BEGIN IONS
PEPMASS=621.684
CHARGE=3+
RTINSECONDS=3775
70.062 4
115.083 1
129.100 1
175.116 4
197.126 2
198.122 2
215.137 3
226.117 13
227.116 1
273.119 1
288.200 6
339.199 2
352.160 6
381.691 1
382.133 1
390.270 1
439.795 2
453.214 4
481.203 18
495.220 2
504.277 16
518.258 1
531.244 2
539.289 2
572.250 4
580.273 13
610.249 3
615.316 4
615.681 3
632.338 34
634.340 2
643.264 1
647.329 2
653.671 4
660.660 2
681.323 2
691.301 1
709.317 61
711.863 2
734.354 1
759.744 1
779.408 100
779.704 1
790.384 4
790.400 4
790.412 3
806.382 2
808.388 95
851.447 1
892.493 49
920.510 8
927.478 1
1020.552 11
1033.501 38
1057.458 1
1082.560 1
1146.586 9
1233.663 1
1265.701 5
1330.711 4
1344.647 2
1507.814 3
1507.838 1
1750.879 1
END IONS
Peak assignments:
175.116: y1 +R
226.117: y3++ +FE
790.412: y6 +PEL
927.478: y7 +H
1265.701: y10 +PLK
1507.838: y12 +EL
215.137: a2
615.681: prec-H2O+++
Best hit: EIIELPLKHPELFER
Confidence: fairly confident, 90%
Modifications: none
Molecular formula: C87H139N21O24
Bond coverage: 6 of 14
Protein: CDC48 family ATPase of the AAA+ class (CPM_1373, A0A1N5VHI1)
Location: 206-220

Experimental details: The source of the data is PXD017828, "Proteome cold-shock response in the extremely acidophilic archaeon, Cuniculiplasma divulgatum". Biological source: Cuniculiplasma divulgatum. Conditions of this sample: strain: S5 (JCM 30642T); material: cells; medium: modified DSMZ medium 88. The proteins had been digested by trypsin.